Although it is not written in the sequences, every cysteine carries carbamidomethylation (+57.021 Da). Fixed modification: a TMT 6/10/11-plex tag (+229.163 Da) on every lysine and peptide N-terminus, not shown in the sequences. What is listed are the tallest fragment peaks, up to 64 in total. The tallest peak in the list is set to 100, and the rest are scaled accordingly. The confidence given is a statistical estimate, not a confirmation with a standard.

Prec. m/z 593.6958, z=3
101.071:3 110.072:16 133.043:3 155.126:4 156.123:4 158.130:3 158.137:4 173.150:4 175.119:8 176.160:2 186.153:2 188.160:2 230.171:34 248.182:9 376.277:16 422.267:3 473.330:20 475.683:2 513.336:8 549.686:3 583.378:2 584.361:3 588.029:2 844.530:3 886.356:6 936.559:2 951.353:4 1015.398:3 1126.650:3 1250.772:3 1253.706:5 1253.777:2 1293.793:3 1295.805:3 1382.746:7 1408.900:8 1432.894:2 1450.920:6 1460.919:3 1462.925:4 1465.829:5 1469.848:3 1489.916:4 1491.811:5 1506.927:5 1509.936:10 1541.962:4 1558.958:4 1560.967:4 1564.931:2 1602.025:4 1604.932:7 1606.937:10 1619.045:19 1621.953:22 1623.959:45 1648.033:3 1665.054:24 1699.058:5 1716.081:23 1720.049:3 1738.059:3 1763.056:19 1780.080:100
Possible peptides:
* KYGEKRPVD [90%]
Formula: C72[13C]12H138N17[15N]3O21
Calculated mass: 1778.0659 Da
Precursor mass error: -0.2 ppm
Order taken from the database: K1-E4, R6-D9
Marked peaks: [(422.27, "y5^2+"), (936.56, "b4"), (1293.79, "b5"), (1432.89, "b6-17"), (588.03, "parent-17^3+"), (230.17, "intact tag")]

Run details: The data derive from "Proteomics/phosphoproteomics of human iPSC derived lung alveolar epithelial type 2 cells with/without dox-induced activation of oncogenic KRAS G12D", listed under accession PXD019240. Biological source: Homo sapiens. Protease for the digest: trypsin. The experiment used Q Exactive HF-X as its mass spectrometer. Charge deconvolution was applied to those fragments whose charge was readable.